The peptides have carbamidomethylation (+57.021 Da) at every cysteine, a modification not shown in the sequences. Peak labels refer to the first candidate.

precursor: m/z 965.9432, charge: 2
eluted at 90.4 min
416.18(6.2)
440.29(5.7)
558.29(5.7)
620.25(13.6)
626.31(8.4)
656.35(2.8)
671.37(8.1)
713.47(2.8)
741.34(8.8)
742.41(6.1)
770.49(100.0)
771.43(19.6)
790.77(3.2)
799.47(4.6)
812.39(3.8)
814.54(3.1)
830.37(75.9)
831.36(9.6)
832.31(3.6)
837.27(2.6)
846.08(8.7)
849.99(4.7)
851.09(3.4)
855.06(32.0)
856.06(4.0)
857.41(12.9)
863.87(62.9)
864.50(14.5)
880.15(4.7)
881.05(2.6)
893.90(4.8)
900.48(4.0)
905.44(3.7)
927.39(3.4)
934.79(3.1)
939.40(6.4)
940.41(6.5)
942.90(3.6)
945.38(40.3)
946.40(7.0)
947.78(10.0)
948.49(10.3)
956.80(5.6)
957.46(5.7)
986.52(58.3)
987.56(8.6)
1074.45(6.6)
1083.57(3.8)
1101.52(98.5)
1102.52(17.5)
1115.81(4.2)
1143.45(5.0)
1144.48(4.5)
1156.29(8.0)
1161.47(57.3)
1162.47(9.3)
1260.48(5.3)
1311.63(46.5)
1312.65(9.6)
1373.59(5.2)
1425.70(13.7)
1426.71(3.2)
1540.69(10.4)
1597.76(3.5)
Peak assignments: 620.25 (y5); 830.37 (y7 +PI); 945.38 (y8 +D); 1074.45 (y9 +E); 1161.47 (y10 +S); 1260.48 (y11 +V); 1373.59 (y12 +L); 893.90 (y16++); 558.29 (b6); 671.37 (b7 +L); 770.49 (b8 +V); 857.41 (b9 +S); 986.52 (b10 +E); 1101.52 (b11 +D); 1311.63 (b13 +PI); 656.35 (b13++); 1425.70 (b14 +N); 1540.69 (b15 +D); 1597.76 (b16 +G); 863.87 (b17++ +E); 812.39 (y7-H2O); 927.39 (y8-H2O); 1143.45 (y10-H2O); 1083.57 (b11-H2O); 855.06 (b17-H2O++); 771.43 (b8 isotope); 831.36 (y7 isotope); 946.40 (y8 isotope); 987.56 (b10 isotope); 1102.52 (b11 isotope); 1162.47 (y10 isotope); 1312.65 (b13 isotope); 1426.71 (b14 isotope)
Candidates:
#1 GSGEARLVSEDPINDGEW | confident
Modified residues: none | Theoretical neutral mass: 1929.8704 Da | Precursor error: +0.7 ppm | Intensity explained: 81% | Bonds covered: 12 of 17 | Protein match: Basement membrane-specific heparan sulfate proteoglycan core protein (HSPG2, P98160)

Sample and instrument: Source species: Homo sapiens. Recorded for this sample: method: Orbitrap Fusion Lumos, chymotrypsin digest, CID. Proteins were subjected to digestion with chymotrypsin. Fragmentation type: CID. Fragment tolerance: 0.5 m/z.